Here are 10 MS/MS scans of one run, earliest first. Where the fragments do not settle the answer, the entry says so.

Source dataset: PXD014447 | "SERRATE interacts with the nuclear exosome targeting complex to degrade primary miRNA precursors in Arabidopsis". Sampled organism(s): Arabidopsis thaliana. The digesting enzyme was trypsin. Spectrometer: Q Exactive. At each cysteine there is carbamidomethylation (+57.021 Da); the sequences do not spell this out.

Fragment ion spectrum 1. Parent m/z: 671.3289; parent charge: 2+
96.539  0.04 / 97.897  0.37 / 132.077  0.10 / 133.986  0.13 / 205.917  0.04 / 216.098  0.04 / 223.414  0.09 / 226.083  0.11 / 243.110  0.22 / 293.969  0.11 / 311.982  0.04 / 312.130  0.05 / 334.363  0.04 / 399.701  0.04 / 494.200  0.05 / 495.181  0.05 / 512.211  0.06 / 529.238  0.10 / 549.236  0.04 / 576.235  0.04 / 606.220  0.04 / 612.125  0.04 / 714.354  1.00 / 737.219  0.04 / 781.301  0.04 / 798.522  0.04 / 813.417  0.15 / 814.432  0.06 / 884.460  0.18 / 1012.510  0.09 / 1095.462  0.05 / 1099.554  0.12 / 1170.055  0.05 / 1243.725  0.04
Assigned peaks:
- y7, 714.354
- b2, 243.110
- y9, 884.460
- y8, 813.417
- y11, 1099.554
- b2-NH3, 226.083
- b5, 529.238
- y10, 1012.510
- b5-NH3, 512.211
- b3-H2O, 312.130
- QS internal, 216.098
First choice: NQSQAVPGSSNPR (highly likely, 90%)
Backbone bonds with an ion: 5 of 12; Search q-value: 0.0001

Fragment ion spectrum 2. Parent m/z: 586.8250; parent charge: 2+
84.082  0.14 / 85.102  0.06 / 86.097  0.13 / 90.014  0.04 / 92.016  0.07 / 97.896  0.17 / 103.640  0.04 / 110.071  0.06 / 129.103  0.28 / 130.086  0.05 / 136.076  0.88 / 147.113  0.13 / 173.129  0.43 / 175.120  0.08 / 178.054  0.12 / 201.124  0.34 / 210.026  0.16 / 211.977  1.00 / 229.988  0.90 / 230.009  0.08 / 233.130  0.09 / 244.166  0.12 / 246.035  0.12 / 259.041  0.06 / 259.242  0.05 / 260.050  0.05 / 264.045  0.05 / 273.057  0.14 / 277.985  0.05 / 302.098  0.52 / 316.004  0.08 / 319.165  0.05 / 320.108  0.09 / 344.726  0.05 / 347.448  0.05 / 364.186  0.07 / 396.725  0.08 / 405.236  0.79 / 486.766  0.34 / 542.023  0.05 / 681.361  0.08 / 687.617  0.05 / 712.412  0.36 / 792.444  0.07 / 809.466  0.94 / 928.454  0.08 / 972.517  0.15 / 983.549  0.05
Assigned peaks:
- y7, 809.466
- Imm-Y, 136.076
- y7++, 405.236
- a2, 173.129
- y6, 712.412
- b2, 201.124
- y8++, 486.766
- y1-H2O, 129.103
- y8, 972.517
- Imm-K-NH3, 84.082
- Imm-L/I, 86.097
- y1, 147.113
- y7-NH3++, 396.725
- y7-NH3, 792.444
- b3, 364.186
- y1-NH3, 130.086
First choice: SLYPPRPTNK (highly likely, 90%)
Backbone bonds with an ion: 4 of 9; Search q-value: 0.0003

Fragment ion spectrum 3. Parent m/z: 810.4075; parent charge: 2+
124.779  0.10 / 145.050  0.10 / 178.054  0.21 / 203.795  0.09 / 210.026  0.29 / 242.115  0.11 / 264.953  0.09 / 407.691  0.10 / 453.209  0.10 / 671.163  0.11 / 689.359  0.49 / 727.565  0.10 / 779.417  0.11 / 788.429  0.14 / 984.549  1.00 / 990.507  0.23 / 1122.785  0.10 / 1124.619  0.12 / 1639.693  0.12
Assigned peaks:
- y10, 984.549
- y7, 689.359
- y8, 788.429
- b3-H2O, 242.115
First choice: ASTATGM(+15.99)PVVPATASSR (about even, 60%) or something else (about even, 40%)

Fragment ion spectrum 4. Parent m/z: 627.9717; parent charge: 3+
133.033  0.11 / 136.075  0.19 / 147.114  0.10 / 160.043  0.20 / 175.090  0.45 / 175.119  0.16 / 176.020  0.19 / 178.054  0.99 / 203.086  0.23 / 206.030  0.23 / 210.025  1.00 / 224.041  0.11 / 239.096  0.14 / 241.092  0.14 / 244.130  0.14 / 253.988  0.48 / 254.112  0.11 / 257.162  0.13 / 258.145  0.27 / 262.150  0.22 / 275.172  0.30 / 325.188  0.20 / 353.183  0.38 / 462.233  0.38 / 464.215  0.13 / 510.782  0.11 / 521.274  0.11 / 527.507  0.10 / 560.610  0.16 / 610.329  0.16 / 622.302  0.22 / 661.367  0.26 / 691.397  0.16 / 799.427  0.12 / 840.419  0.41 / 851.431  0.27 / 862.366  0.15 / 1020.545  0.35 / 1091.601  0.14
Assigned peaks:
- a2, 175.090
- y15++, 840.419
- y4, 462.233
- y9, 1020.545
- y6, 661.367
- b2, 203.086
- y2, 262.150
- precursor-NH3+++, 622.302
- Imm-Y, 136.075
- y1, 175.119
- b8, 862.366
- y10, 1091.601
- y9++, 510.782
First choice: AMTDEDKAPYVAKAESR (highly likely, 90%)
Backbone bonds with an ion: 7 of 16; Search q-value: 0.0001

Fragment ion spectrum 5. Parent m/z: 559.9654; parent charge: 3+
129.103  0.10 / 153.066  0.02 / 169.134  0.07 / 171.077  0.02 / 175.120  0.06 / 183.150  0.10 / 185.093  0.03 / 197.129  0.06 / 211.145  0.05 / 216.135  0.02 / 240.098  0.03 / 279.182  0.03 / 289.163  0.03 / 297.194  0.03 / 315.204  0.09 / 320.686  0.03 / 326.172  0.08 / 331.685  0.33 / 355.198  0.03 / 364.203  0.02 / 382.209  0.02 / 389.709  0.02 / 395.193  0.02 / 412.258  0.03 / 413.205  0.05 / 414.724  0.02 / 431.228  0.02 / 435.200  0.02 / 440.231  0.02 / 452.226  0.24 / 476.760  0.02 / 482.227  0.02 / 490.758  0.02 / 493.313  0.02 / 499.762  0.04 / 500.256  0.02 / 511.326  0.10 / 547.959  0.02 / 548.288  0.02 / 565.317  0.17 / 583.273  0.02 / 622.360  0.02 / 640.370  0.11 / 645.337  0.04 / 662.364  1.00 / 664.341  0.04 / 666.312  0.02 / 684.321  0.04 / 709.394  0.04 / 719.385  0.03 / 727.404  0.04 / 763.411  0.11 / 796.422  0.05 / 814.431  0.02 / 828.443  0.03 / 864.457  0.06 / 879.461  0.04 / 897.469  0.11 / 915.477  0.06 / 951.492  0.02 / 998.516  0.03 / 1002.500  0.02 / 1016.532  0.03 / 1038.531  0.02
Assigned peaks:
- y5, 662.364
- y5++, 331.685
- y3, 452.226
- y4, 565.317
- b9-H2O, 897.469
- y6, 763.411
- b6, 640.370
- b5, 511.326
- PL-CO internal, 183.150
- b3, 315.204
- PVE internal, 326.172
- VP-CO internal, 169.134
- b9, 915.477
- VP internal, 197.129
- y1, 175.120
- y7, 864.457
- PL internal, 211.145
- PVES internal, 413.205
- b8-H2O, 796.422
- b10-H2O++, 499.762
- y5-NH3, 645.337
- b7, 727.404
- b7-H2O, 709.394
- b6++, 320.686
- b3-H2O, 297.194
- b4, 412.258
- y2, 289.163
- b10-H2O, 998.516
- b7-H2O++, 355.198
- b10, 1016.532
- b10-NH3++, 500.256
- y9, 1038.531
- b8, 814.431
- b2, 216.135
- y8, 951.492
- b6-H2O, 622.360
- y4-NH3, 548.288
- y6++, 382.209
- b5-H2O, 493.313
- b7++, 364.203
- y3-NH3, 435.200
First choice: KSVPVESSTTPLYNR (almost certain, 99%)
Backbone bonds with an ion: 13 of 14; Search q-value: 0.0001

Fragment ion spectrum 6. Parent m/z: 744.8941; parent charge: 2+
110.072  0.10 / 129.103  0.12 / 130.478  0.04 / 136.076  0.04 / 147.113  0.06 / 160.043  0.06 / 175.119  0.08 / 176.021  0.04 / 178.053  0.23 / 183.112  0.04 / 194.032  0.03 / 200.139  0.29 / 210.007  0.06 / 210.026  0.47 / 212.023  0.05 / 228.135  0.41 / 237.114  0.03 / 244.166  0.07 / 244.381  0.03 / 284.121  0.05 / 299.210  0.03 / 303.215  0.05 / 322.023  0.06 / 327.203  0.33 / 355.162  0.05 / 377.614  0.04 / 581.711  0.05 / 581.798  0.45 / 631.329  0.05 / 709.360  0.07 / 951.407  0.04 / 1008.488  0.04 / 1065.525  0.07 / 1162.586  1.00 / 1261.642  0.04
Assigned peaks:
- y10, 1162.586
- y10++, 581.798
- b2, 228.135
- b3, 327.203
- a2, 200.139
- y1, 175.119
- y9, 1065.525
- y5, 709.360
- y2, 303.215
- PGEA internal, 355.162
- y11++, 631.329
- y11, 1261.642
- Imm-Y, 136.076
- a3, 299.210
First choice: NLVPGEAVYNEKR (almost certain, 99%)
Backbone bonds with an ion: 6 of 12; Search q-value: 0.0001

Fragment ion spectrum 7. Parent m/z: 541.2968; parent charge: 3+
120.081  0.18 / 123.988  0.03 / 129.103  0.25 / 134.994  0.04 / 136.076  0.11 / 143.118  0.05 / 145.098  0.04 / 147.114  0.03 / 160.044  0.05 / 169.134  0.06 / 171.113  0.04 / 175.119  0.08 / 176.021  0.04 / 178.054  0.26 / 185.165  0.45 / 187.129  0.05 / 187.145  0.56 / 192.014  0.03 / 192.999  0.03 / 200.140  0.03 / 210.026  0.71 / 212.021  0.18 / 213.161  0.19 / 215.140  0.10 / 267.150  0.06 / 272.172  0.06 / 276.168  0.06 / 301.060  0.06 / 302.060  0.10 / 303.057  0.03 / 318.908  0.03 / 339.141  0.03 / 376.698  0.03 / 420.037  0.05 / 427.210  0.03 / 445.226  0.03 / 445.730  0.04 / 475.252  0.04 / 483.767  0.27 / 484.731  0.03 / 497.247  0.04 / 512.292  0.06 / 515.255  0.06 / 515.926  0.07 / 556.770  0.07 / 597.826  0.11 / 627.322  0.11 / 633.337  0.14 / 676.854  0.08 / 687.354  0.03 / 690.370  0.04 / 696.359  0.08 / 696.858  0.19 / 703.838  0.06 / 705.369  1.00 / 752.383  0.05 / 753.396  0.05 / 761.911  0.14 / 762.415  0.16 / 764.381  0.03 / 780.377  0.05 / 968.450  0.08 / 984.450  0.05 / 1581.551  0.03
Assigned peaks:
- y13++, 705.369
- a2, 185.165
- y8++, 483.767
- b2, 213.161
- y13-NH3++, 696.858
- y14++ 13C, 762.415
- y14++, 761.911
- y11++, 633.337
- y10++, 597.826
- y1, 175.119
- y13-H2O++, 696.359
- y12++, 676.854
- y2, 272.172
- y14-NH3++, 753.396
- y8-NH3++, 475.252
- NHS internal, 339.141
First choice: VLGSALDSINHSRPR (almost certain, 99%)
Backbone bonds with an ion: 8 of 14; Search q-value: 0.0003

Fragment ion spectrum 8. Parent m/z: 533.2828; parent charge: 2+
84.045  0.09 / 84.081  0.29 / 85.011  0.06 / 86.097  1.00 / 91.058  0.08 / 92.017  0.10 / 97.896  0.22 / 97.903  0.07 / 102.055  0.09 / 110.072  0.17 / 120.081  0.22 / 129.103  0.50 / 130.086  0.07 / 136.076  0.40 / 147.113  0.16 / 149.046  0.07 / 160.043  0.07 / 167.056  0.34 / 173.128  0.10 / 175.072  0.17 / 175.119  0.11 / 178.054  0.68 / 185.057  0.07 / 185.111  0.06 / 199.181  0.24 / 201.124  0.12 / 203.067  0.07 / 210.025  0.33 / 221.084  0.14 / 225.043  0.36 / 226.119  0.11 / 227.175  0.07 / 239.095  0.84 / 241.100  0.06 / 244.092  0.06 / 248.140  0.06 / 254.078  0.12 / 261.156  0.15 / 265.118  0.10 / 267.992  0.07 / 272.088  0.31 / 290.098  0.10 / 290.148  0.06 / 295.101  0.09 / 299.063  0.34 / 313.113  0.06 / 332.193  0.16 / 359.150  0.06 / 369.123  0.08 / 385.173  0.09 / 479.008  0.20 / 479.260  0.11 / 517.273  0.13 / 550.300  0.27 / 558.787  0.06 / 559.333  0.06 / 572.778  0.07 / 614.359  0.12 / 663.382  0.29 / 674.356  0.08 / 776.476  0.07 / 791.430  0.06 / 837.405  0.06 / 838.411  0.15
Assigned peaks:
- Imm-L/I, 86.097
- y1-H2O, 129.103
- b3-H2O, 272.088
- Imm-K-NH3, 84.081
- y6, 663.382
- y5, 550.300
- Imm-F, 120.081
- a2, 175.072
- y1, 147.113
- y3, 332.193
- y2, 261.156
- y4, 479.260
- b3, 290.098
- b4-H2O, 385.173
- b2-H2O, 185.057
- y7, 776.476
- y1-NH3, 130.086
- b2, 203.067
- AFA internal, 290.148
First choice: DSSLLAFANK (almost certain, 99%)
Backbone bonds with an ion: 8 of 9; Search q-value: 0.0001

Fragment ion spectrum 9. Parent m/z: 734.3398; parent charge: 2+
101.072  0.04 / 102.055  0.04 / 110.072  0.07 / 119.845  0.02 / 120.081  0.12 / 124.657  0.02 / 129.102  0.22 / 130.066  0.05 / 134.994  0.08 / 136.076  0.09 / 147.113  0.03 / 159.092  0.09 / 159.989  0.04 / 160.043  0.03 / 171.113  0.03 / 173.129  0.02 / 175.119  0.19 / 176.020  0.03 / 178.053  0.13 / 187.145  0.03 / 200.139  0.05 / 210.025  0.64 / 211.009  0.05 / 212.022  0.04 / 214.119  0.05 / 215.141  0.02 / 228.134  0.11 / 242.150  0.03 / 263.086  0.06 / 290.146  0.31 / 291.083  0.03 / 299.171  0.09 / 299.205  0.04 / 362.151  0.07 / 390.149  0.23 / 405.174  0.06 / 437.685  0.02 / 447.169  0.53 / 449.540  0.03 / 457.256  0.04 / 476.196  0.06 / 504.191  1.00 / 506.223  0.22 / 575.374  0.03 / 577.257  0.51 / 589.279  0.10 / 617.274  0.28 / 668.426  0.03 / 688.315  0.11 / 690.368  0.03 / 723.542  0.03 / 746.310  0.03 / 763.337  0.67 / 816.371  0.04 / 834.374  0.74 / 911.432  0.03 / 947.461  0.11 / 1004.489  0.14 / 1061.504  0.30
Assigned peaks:
- y7, 834.374
- y6, 763.337
- y5, 577.257
- y2, 290.146
- y10, 1061.504
- y4, 506.223
- y1, 175.119
- y9, 1004.489
- Imm-F, 120.081
- GGL internal, 228.134
- y8, 947.461
- Imm-W, 159.092
- GGLA internal, 299.171
- y3, 405.174
- VGG internal, 214.119
- y7-H2O, 816.371
- GL internal, 171.113
- GLA internal, 242.150
- y6-NH3, 746.310
First choice: CFVGGLAWATDDR (almost certain, 99%)
Backbone bonds with an ion: 10 of 12; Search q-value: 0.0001

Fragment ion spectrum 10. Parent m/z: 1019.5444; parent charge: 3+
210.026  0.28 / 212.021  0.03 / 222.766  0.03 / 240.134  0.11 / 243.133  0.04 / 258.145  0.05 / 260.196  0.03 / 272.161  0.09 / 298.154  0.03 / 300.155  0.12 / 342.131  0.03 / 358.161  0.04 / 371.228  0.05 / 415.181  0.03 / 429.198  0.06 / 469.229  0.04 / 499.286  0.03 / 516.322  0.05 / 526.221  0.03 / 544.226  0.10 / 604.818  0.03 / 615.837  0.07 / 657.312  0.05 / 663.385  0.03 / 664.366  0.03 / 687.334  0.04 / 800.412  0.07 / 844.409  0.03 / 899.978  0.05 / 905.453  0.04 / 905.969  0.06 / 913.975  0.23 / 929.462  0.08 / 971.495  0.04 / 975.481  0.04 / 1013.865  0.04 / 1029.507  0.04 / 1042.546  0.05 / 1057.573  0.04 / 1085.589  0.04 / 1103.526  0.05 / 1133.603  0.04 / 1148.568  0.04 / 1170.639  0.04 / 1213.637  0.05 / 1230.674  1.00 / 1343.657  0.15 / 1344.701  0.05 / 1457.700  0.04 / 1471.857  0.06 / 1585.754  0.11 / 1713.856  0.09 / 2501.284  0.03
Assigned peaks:
- y10, 1230.674
- b16++, 913.975
- b3, 300.155
- EK-H2O internal, 240.134
- b14, 1585.754
- b5, 544.226
- a3, 272.161
- b15, 1713.856
- y10++, 615.837
- y12, 1471.857
- b4, 429.198
- y10-NH3, 1213.637
- y3-NH3, 371.228
- b6, 657.312
- y4, 516.322
- EK internal, 258.145
- b16-NH3++, 905.453
- LED internal, 358.161
- PIEE internal, 469.229
- precursor-NH3+++, 1013.865
- LE internal, 243.133
- y5, 663.385
- y2, 260.196
- y4-NH3, 499.286
- GLED internal, 415.181
- b5-H2O, 526.221
First choice: (+42.01)-SGLEDIKNETVDLEKIPIEEVFQQLK (highly likely, 90%)
Backbone bonds with an ion: 10 of 25; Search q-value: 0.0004